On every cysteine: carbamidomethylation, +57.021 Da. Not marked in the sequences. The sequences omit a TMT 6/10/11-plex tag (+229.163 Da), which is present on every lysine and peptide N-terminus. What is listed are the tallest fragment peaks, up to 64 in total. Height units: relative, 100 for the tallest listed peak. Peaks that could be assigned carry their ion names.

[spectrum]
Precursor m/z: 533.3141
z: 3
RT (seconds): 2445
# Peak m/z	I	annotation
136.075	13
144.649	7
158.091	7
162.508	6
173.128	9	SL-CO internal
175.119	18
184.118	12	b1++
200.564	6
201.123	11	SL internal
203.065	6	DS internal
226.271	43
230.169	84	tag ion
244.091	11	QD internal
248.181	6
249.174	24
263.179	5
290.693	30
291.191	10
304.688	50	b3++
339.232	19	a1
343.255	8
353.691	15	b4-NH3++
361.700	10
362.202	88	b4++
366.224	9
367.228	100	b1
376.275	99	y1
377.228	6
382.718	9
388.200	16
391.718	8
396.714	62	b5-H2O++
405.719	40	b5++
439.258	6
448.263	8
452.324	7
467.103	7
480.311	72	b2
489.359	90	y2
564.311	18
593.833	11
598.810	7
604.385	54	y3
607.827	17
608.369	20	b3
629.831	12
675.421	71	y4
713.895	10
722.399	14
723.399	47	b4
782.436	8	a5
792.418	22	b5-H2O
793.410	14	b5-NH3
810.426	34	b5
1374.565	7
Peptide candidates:
1) HLQDSLADLK (confidence 99%)
PTMs: only the fixed ones | Formula: C65[13C]8H122N16[15N]2O21 | Theoretical neutral mass: 1596.9241 Da | Intensity explained: 74% | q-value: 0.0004 | Organism: Homo sapiens | Neutral mass: 1596.920 Da | Residues whose order the peaks leave open: none

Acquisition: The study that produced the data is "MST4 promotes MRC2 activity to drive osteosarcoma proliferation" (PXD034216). The sample comes from Homo sapiens. Recorded for this sample: strain: SaOS-2; material: osteosarcoma cells; tmt mix: MST4 overexpression and empty vector control, three replicates each. Digestion enzyme: trypsin. MS2 spectra: HCD, acquired on Orbitrap Fusion.